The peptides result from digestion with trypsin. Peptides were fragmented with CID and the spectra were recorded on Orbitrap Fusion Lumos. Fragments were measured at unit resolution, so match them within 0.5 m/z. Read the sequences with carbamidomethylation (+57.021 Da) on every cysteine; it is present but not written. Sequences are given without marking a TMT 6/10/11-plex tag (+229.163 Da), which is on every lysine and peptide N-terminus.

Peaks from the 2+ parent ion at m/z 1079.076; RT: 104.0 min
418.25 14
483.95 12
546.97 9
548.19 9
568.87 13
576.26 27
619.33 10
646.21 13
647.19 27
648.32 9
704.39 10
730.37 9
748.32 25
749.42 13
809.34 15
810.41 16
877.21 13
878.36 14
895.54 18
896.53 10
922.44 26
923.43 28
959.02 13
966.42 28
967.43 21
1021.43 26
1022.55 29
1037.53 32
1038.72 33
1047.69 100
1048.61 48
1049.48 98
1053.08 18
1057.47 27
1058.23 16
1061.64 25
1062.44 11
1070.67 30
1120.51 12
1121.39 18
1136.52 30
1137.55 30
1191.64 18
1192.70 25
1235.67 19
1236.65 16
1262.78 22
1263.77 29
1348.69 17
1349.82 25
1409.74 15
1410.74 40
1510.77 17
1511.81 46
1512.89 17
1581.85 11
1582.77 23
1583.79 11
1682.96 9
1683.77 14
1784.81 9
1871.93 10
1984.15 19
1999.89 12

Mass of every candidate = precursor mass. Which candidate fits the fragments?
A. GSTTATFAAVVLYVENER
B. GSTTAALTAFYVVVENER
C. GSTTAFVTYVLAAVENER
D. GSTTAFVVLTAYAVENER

GSTTATFAAVVLYVENER, candidate A.

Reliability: almost certain, 99%
Ions assigned: 418.25: y(3), 548.19: a(4), 576.26: b(4), 619.33: a(5), 646.21: y(5), 647.19: b(5), 648.32: b(5)+i, 730.37: b(6)-H2O, 748.32: b(6), 749.42: b(6)+i, 809.34: y(6), 878.36: b(7)-NH3, 895.54: b(7), 896.53: b(7)+i, 922.44: y(7), 966.42: b(8), 967.43: b(8)+i, 1021.43: y(8), 1037.53: b(9), 1120.51: y(9), 1136.52: b(10), 1191.64: y(10), 1235.67: b(11), 1236.65: b(11)+i, 1348.69: b(12), 1409.74: y(12), 1510.77: y(13), 1511.81: b(13), 1512.89: b(13)+i, 1581.85: y(14), 1682.96: y(15)